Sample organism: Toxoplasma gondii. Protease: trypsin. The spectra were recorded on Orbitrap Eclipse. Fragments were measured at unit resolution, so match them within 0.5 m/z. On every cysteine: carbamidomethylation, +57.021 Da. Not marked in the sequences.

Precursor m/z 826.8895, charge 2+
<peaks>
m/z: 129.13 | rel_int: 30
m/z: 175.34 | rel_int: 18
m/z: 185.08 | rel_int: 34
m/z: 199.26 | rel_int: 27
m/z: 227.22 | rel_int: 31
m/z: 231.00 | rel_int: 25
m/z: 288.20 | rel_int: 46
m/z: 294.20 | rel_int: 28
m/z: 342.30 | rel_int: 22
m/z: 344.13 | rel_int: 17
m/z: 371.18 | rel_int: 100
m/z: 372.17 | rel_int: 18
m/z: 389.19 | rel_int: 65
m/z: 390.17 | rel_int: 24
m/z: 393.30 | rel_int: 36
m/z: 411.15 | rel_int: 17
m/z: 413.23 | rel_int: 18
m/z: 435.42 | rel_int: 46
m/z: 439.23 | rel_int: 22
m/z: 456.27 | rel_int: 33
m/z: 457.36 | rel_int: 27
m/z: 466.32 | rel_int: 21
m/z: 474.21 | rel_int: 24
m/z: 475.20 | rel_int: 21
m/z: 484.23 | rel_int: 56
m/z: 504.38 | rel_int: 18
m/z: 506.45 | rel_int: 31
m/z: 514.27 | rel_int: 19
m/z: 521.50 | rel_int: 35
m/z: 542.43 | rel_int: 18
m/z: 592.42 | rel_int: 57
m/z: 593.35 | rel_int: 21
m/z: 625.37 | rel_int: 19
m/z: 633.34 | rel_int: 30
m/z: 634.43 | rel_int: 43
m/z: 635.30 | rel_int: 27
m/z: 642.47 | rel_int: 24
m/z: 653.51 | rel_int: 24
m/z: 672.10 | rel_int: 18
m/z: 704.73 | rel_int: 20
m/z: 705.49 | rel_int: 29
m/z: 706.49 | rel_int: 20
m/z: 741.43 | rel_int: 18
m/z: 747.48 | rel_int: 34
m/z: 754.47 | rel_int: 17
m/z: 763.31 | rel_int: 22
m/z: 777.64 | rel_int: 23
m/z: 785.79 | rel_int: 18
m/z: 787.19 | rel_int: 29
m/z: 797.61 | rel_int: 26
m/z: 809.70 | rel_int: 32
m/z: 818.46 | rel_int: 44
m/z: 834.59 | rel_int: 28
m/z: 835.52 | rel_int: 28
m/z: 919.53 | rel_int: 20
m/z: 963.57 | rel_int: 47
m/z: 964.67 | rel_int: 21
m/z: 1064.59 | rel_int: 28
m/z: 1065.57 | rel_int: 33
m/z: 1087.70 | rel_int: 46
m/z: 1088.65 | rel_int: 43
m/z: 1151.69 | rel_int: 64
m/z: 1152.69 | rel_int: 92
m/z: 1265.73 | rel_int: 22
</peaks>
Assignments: 294.20 = y2+ +M[+15.9949]K | 393.30 = y3+ +V | 521.50 = y4+ +Q | 592.42 = y5+ +A | 705.49 = y6+ +L | 834.59 = y7+ +E | 963.57 = y8+ +E | 1064.59 = y9+ +T | 1151.69 = y10+ +S | 288.20 = b3+ +N[+0.9840]DG | 389.19 = b4+ +T | 129.13 = y1-H2O+ | 504.38 = y4-NH3+ | 371.18 = b4-H2O+ | 484.23 = b5-H2O+ | 474.21 = a5+ | 390.17 = b4+ iso1 | 593.35 = y5+ iso1 | 964.67 = y8+ iso1
Assignment: N[+0.9840]DGTISTEELAQVM[+15.9949]K
Chance of being right: 98%
Formula: C67H113N17O29S | Calculated monoisotopic mass: 1651.7611 Da | Precursor error: +2.0 ppm | Cleavages seen: 11 of 14 | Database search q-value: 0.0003 | From protein: Calmodulin (TGME49_305050, A0A125YT26) | Protein positions: 83-97 | Taxon: Toxoplasma gondii | Precursor neutral mass: 1651.764 Da